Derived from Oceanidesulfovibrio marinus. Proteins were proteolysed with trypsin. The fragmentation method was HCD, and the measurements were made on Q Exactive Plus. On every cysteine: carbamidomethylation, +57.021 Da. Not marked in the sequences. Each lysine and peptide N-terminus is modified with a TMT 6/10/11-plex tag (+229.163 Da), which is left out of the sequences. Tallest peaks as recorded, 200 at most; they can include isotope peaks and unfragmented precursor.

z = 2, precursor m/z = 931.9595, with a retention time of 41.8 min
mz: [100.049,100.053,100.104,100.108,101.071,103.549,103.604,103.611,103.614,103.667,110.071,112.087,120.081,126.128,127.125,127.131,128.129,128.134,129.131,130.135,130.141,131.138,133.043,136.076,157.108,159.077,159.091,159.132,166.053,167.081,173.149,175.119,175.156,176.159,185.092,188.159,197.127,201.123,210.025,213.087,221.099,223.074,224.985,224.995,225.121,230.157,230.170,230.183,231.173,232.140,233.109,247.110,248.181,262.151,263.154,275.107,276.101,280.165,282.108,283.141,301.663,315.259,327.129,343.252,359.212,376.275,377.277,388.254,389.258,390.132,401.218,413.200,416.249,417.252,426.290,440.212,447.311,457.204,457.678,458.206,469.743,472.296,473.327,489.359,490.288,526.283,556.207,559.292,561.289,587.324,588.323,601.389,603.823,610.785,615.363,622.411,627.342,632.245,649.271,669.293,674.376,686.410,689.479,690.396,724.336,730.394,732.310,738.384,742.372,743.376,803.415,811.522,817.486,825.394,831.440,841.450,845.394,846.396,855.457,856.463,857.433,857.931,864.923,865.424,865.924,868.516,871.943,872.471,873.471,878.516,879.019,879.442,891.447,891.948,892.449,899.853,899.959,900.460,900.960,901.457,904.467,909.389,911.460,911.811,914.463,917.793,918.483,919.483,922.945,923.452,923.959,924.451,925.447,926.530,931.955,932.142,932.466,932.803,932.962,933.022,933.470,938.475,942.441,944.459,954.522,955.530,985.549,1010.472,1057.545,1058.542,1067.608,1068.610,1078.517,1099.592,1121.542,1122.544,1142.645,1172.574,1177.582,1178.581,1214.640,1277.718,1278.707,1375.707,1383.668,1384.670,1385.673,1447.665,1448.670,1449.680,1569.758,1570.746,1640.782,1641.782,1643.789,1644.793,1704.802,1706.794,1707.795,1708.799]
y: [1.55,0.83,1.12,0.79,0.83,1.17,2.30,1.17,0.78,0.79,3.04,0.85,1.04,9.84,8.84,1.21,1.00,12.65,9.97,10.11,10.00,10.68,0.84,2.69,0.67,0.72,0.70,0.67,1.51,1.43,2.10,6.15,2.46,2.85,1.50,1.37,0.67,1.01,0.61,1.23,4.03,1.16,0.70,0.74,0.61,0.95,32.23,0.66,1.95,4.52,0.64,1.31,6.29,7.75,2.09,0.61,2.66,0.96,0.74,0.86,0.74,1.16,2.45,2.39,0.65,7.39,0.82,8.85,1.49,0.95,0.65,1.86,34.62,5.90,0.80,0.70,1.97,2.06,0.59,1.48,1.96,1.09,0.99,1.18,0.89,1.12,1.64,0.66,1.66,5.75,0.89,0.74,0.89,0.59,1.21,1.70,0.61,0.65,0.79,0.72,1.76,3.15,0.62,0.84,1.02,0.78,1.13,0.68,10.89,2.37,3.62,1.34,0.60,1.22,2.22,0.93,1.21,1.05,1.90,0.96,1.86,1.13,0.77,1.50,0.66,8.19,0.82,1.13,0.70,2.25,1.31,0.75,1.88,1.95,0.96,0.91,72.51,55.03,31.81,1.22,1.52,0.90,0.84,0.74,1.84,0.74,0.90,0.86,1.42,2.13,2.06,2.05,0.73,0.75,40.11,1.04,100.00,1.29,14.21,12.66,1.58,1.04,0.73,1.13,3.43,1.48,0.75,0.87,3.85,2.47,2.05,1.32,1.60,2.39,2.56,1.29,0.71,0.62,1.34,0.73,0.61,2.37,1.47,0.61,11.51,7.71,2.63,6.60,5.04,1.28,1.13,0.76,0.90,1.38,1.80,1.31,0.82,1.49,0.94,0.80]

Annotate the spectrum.
101.071 [imm. Q], 112.087 [imm. R-NH3], 126.128 [reporter], 127.125 [reporter], 127.131 [reporter], 128.129 [reporter], 128.134 [reporter], 129.131 [reporter], 130.135 [reporter], 130.141 [reporter], 131.138 [reporter], 133.043 [imm. C(cam)], 157.108 [y1-H2O], 159.091 [imm. W], 175.119 [y1], 230.170 [whole tag], 231.173 [whole tag M+1], 232.140 [y2], 327.129 [PND internal], 388.254 [a1], 389.258 [a1 M+1], 416.249 [b1], 417.252 [b1 M+1], 440.212 [PNDL internal], 627.342 [b3], 632.245 [y5-NH3], 649.271 [y5], 724.336 [y12^2], 732.310 [y6-CH4SO], 742.372 [b4], 743.376 [b4 M+1], 845.394 [y7-CH4SO], 846.396 [y7-CH4SO M+1], 855.457 [b5], 856.463 [b5 M+1], 899.959 [p-CH4SO^2], 900.460 [p-CH4SO^2 M+1], 900.960 [p-CH4SO^2 M+2], 901.457 [p-CH4SO^2 M+3], 909.389 [y7], 922.945 [p-H2O^2], 923.452 [p-NH3^2], 923.959 [p-NH3^2 M+1], 926.530 [a6], 931.955 [p^2], 944.459 [y8-CH4SO], 954.522 [b6], 955.530 [b6 M+1], 1057.545 [y9-CH4SO], 1058.542 [y9-CH4SO M+1], 1067.608 [b7], 1068.610 [b7 M+1], 1121.542 [y9], 1122.544 [y9 M+1], 1172.574 [y10-CH4SO], 1214.640 [b8], 1278.707 [b9-CH4SO], 1383.668 [y12-CH4SO], 1384.670 [y12-CH4SO M+1], 1385.673 [y12-CH4SO M+2], 1447.665 [y12], 1448.670 [y12 M+1], 1449.680 [y12 M+2]

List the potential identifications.
WPNDLVLM(ox)QCEGR
How sure: 0.99
Could also be: none in contention

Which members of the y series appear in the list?
y1, y2, y5, y7, y9 and y12.

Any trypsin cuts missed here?
None.

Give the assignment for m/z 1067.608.
At m/z 1067.608 the ion is b7, which denotes the first 7 residues (WPNDLVL), charge 1+.

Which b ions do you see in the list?
b1, b3, b4, b5, b6, b7 and b8.